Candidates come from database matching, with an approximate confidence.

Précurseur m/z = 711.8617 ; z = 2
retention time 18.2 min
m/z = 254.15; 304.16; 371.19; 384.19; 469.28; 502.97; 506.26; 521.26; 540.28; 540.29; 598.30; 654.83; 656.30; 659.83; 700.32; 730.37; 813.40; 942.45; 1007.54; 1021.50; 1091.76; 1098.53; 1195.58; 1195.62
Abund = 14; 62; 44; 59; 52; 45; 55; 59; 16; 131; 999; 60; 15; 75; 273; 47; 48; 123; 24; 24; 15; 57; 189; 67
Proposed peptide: NIPGVEIC(cam)HVER (confidence 99%)
Formula: C60H99N19O19S
Calculated monoisotopic mass: 1421.7085 Da
Error: +0.2 ppm
Intensity explained: 79%
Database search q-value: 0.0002
Protein match: 60S ribosomal protein L4-1-like (LOC104247289, A0A1U7YQQ1)
Residues: 228-239
Observed mass: 1421.709 Da
Order not fixed by the main ion series: H9-V10, E11-R12
Assignments: internal PGV = 254.15; y2 = 304.16; y8^2+ = 521.26; y4 = 540.29; y10^2+ = 598.30; y11^2+ = 654.83; internal PGVEIC(cam) = 656.30; y5 = 700.32; y6 = 813.40; y7 = 942.45; y9 = 1098.53; y10 = 1195.58

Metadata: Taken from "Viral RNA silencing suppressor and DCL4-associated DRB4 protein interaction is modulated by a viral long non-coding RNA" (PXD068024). This one is from Nicotiana benthamiana. Recorded for this sample: material: leaf; treatment: TurboID-EYFP-p14 (bait); extract: streptavidin enrichment of biotinylated proteins; dose: 200 µM biotin; time: 40 h post-infiltration plus 6 h biotin; method: timsTOF Pro 2, DDA. The digest was prepared with trypsin.